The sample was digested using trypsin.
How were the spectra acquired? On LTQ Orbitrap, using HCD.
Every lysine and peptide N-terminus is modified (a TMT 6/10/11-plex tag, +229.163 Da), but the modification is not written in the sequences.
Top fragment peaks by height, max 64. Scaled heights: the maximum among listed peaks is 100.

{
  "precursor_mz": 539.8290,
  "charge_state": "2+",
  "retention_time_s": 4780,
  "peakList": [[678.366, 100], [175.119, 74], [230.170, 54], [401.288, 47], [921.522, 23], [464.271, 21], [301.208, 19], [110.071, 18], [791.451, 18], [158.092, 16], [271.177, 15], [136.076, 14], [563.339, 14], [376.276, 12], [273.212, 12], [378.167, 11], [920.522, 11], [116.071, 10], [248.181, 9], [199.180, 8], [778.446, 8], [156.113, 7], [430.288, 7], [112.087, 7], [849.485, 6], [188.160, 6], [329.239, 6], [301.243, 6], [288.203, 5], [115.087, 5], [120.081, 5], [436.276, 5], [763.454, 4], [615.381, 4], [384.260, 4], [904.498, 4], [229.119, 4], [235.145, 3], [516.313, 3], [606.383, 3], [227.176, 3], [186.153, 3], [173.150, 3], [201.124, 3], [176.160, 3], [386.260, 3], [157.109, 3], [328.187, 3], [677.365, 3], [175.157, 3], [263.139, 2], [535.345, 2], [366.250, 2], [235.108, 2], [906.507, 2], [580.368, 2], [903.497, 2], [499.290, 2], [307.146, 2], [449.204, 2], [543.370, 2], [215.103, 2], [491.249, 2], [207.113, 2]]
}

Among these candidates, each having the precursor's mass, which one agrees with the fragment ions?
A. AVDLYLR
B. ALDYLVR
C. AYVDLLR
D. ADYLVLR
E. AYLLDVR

Chosen: C (AYVDLLR).

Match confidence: very strong
Peak annotations:
112.09 → R-NH3 immonium
136.08 → Y immonium
157.11 → y1-H2O
158.09 → y1-NH3
175.12 → y1
199.18 → internal LL-CO
201.12 → internal DL-CO
215.10 → internal VD
227.18 → internal LL
229.12 → internal DL
230.17 → cleaved tag
235.15 → internal YV-CO
263.14 → internal YV
271.18 → y2-NH3
273.21 → a1
288.20 → y2
301.21 → b1
328.19 → internal VDL
378.17 → internal YVD
384.26 → y3-NH3
401.29 → y3
436.28 → a2
464.27 → b2
491.25 → internal YVDL
499.29 → y4-NH3
516.31 → y4
535.35 → a3
563.34 → b3
615.38 → y5
678.37 → b4
763.45 → a5
778.45 → y6
791.45 → b5